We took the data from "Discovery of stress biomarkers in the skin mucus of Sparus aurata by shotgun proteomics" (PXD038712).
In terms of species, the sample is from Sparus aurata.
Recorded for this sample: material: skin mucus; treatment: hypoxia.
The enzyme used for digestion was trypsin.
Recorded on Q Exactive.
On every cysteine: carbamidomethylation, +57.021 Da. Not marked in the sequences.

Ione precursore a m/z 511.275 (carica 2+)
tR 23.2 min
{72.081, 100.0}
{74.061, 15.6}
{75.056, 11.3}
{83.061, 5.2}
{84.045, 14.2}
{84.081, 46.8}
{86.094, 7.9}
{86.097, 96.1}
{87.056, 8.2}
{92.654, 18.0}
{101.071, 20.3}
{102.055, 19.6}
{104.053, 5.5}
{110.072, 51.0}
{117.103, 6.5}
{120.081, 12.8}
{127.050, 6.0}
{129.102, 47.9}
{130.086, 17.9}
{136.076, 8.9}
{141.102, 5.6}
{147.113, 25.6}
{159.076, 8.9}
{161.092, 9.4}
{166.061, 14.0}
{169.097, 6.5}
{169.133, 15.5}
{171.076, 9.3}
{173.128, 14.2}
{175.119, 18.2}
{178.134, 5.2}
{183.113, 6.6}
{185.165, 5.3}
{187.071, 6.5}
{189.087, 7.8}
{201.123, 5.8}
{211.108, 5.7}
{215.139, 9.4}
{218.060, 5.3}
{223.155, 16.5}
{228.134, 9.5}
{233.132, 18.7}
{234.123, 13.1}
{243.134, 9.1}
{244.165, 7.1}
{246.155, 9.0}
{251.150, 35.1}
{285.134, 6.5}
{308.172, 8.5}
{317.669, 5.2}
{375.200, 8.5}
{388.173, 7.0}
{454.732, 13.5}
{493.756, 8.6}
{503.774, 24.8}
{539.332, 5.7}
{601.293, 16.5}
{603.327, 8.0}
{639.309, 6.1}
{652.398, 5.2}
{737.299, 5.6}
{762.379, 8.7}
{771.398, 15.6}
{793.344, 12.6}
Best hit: LHGLPEEAR
Match confidence: 99%
Mods: none | Calculated mass: 1020.5352 Da | Cleavages seen: 7 of 8 | Residues whose order the peaks leave open: P5-E6
What each peak is: E-18 immonium 84.05, L/I immonium 86.10, E immonium 102.06, H immonium 110.07, y1 175.12, a2 223.16, y2 246.16, b2 251.15, b3 308.17, y3 375.20, y8^2 454.73, y5 601.29, y7 771.40